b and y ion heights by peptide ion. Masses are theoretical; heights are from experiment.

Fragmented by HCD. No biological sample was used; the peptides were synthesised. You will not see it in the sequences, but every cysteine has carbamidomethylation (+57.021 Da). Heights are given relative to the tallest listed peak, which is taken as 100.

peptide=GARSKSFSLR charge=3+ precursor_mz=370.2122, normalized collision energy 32
129.066, 7% b2
175.119, 43% y1
250.651, 2% b5++
261.655, 2% y4++
285.167, 28% b3
288.203, 17% y2
294.167, 14% b6++
367.701, 2% b7++
372.199, 7% b4
375.235, 100% y3
490.785, 3% y8++
500.294, 35% b5
522.303, 53% y4
526.304, 3% y9++
587.326, 5% b6
609.336, 38% y5

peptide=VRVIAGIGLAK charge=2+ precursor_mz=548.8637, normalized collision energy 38
147.113, 40% y1
218.150, 44% y2
256.177, 5% b2
331.234, 5% y3
355.245, 4% b3
383.750, 3% b8++
388.255, 9% y4
468.329, 3% b4
539.366, 4% b5
558.361, 2% y6
596.388, 36% b6
629.398, 4% y7
709.472, 9% b7
742.482, 2% y8
766.493, 100% b8
841.551, 4% y9
879.577, 30% b9
950.615, 16% b10

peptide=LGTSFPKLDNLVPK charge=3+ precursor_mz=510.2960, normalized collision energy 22
171.113, 14% b2
244.166, 21% y2
272.160, 5% b3
343.234, 1% y3
399.740, 1% y7++
506.261, 1% b5
512.313, 17% y9++
537.285, 1% b10++
570.361, 2% y5
585.848, 14% y10++
593.827, 2% b11++
629.364, 28% y11++
679.888, 54% y12++
685.388, 2% y6
708.398, 100% y13++
798.472, 2% y7
1023.620, 1% y9

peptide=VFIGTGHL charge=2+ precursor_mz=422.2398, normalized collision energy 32
132.102, 3% y1
247.144, 51% b2
269.161, 53% y2
326.182, 29% y3
427.230, 19% y4
484.251, 100% y5
597.336, 84% y6
744.404, 20% y7

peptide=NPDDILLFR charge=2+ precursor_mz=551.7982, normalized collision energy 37
175.119, 32% y1
212.103, 8% b2
322.187, 36% y2
327.130, 2% b3
435.271, 59% y3
442.157, 5% b4
494.777, 6% y8++
548.355, 100% y4
555.241, 1% b5
661.440, 37% y5
776.466, 45% y6
891.493, 41% y7
988.546, 5% y8

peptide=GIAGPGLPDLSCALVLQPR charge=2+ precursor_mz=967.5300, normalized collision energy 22
272.172, 17% y2
299.171, 3% b4
396.224, 7% b5
400.230, 11% y3
453.246, 11% b6
513.314, 8% y4
566.330, 70% b7
612.383, 6% y5
663.382, 1% b8
684.869, 4% y12++
725.467, 2% y6
741.411, 2% y13++
778.409, 1% b9
796.504, 2% y7
818.448, 28% y15++
846.959, 32% y16++
882.477, 21% y17++
891.493, 4% b10
956.535, 2% y8
978.525, 3% b11
1043.567, 8% y9
1156.651, 4% y10
1271.678, 1% y11
1322.677, 3% b14
1368.730, 100% y12
1421.746, 5% b15
1481.814, 2% y13
1534.830, 5% b16
1662.888, 6% b17

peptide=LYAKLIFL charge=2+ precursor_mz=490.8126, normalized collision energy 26
132.102, 37% y1
277.155, 31% b2
279.170, 42% y2
348.192, 3% b3
351.731, 1% b6++
392.254, 2% y3
425.265, 3% b7++
434.271, 2% y7++
476.287, 10% b4
505.338, 2% y4
589.371, 25% b5
633.433, 10% y5
702.455, 41% b6
704.471, 100% y6
849.523, 35% b7
867.534, 35% y7

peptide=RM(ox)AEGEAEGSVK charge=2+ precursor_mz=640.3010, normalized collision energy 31
147.113, 100% y1
246.181, 47% y2
333.213, 19% y3
381.166, 8% b7++
390.235, 60% y4
445.687, 25% b8++
474.198, 19% b9++
504.223, 12% b4
517.714, 15% b10++
519.277, 11% y5
590.314, 22% y6
690.288, 24% b6
761.325, 27% b7
776.378, 11% y8
890.367, 38% b8
947.389, 21% b9
976.458, 4% y10
1034.421, 45% b10
1123.494, 5% y11
1133.489, 44% b11